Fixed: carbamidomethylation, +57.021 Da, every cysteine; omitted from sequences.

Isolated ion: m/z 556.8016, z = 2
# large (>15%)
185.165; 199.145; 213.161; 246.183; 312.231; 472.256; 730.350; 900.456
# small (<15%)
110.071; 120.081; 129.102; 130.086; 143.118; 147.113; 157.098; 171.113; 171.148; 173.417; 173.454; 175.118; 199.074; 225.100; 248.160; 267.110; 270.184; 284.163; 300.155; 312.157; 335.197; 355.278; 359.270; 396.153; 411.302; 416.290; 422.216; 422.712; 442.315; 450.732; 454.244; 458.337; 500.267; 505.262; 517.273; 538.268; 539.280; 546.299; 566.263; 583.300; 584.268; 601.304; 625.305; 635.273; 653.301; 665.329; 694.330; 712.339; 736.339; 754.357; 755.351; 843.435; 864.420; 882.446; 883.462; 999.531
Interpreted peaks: {"immonium H": 110.071, "y1-18": 129.102, "y1-17": 130.086, "y1": 147.113, "VG internal": 157.098, "GL internal": 171.113, "a2": 185.165, "b2": 213.161, "HS internal": 225.100, "y2": 248.160, "b3": 270.184, "y3": 335.197, "EEH internal": 396.153, "y7^2": 422.216, "y8^2": 450.732, "y4-18": 454.244, "y4": 472.256, "y9^2": 500.267, "y5-18": 583.300, "y5-17": 584.268, "y5": 601.304, "y6-18": 712.339, "y6": 730.350, "y7": 843.435, "y8-18": 882.446, "y8": 900.456, "y9": 999.531}
Peptide: LVGLEEHSTK
Confidence in the match: secure, 99%
Modified residues: none | Calculated mass: 1111.5873 Da | Explained intensity: 63% | Bonds covered: 9 of 9 | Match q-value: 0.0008 | Taxon: Fusobacterium nucleatum | Observed mass: 1111.589 Da

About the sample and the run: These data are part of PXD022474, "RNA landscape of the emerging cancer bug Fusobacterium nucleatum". The sample material stems from Fusobacterium nucleatum subsp. nucleatum ATCC 23726. Sample details: strain: ATCC 23726. Peptides were produced with trypsin as the protease. The mass spectrometer used was Orbitrap Fusion, with HCD as the fragmentation method.